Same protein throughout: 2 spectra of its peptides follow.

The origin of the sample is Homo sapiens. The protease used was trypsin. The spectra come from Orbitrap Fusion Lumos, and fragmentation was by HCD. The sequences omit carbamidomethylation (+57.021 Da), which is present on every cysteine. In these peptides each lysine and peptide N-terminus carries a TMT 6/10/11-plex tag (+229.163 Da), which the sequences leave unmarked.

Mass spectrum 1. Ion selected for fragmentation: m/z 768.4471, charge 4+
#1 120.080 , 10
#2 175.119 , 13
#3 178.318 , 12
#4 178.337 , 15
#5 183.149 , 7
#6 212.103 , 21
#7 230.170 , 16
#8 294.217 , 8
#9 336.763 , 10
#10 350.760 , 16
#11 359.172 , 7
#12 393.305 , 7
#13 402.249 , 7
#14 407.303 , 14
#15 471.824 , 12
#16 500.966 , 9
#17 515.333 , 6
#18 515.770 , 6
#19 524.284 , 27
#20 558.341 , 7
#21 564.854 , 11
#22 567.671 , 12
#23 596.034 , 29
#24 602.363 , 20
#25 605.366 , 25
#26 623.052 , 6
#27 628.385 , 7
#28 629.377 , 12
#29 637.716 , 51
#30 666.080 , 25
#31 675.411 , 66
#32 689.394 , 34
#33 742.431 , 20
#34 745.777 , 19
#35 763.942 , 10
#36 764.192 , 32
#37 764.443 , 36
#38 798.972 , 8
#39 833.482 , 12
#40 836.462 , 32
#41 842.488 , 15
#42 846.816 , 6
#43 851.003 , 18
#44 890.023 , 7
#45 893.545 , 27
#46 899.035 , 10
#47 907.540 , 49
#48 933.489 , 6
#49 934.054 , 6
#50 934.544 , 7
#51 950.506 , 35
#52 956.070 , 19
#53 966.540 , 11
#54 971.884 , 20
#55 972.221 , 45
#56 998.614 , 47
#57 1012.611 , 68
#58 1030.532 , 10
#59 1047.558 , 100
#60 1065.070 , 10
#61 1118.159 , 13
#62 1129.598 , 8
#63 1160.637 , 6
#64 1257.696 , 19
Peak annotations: imm. F (120.080) | y1 (175.119) | internal PN (212.103) | tag ion (230.170) | b1 2+ (294.217) | b2 2+ (350.760) | internal PNF (359.172) | y3 (402.249) | b3 2+ (407.303) | b4 2+ (471.824) | b9 3+ (500.966) | y4 (515.333) | y9-NH3 2+ (515.770) | y9 2+ (524.284) | b6 2+ (564.854) | b11 3+ (567.671) | y5 (602.363) | b12 3+ (605.366) | b7 2+ (629.377) | b13 3+ (637.716) | b14 3+ (675.411) | y6 (689.394) | b9-NH3 2+ (742.431) | b16 3+ (745.777) | precursor-H2O 4+ (763.942) | precursor-NH3 4+ (764.192) | precursor-NH3 4+ 13C (764.443) | b10-NH3 2+ (798.972) | y7 (836.462) | b11-NH3 2+ (842.488) | b11 2+ (851.003) | b12-NH3 2+ (899.035) | b12 2+ (907.540) | y8 (950.506) | b13 2+ (956.070) | b14 2+ (1012.611) | y9-NH3 (1030.532) | y9 (1047.558) | y19 2+ (1065.070) | b16 2+ (1118.159) | y20 2+ (1129.598) | y10 (1160.637) | y11 (1257.696)
Candidate sequences:
1) KLLEGEESRISLPLPNFSSLNLR (0.99)

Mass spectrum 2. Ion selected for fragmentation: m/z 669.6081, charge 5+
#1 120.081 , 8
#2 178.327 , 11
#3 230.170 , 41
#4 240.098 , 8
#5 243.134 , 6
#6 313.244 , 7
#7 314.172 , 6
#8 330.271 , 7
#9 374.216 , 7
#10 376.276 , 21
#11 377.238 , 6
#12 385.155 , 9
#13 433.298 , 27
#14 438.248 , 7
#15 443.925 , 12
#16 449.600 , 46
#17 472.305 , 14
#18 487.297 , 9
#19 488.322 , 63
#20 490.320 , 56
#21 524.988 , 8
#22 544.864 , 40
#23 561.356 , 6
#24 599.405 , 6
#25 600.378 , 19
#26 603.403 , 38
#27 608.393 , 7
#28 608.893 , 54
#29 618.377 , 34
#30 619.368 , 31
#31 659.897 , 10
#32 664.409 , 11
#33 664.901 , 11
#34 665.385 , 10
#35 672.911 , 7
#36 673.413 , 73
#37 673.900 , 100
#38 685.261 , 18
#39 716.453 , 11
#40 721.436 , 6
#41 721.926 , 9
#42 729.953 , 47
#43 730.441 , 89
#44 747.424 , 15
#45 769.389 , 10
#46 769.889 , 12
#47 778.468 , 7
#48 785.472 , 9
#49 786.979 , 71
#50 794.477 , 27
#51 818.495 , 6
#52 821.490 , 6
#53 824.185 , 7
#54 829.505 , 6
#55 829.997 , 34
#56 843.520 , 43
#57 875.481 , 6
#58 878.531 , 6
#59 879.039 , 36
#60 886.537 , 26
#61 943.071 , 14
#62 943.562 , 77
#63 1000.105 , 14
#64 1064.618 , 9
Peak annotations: imm. F (120.081) | tag ion (230.170) | internal LE (243.134) | internal LAE (314.172) | y1 (376.276) | b1 (377.238) | y2 (433.298) | internal NK (472.305) | y5 2+ (488.322) | b2 (490.320) | y6 2+ (544.864) | y3 (561.356) | internal QLK (599.405) | y7-NH3 2+ (600.378) | y7 2+ (608.893) | y4 (618.377) | b3 (619.368) | y8-H2O 2+ (664.409) | b7-NH3 2+ (665.385) | y8 2+ (673.413) | b7 2+ (673.900) | b8-H2O 2+ (721.436) | b8-NH3 2+ (721.926) | y9 2+ (729.953) | b8 2+ (730.441) | b4 (747.424) | b9-NH3 2+ (778.468) | y10-H2O 2+ (785.472) | b9 2+ (786.979) | y10 2+ (794.477) | y11-NH3 2+ (821.490) | y11 2+ (829.997) | b10 2+ (843.520) | b5 (875.481) | b11 2+ (879.039) | y12 2+ (886.537) | y13 2+ (943.071) | b12 2+ (943.562) | b13 2+ (1000.105) | b14 2+ (1064.618)
Candidate sequences:
1) FLEQQNKILLAELEQLKGQGK (0.99)

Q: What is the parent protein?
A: Vimentin (VIM, P08670).

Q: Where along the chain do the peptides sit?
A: FLEQQNKILLAELEQLKGQGK (123-143), KLLEGEESRISLPLPNFSSLNLR (402-424).

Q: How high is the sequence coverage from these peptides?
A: 44/466 residues (9%).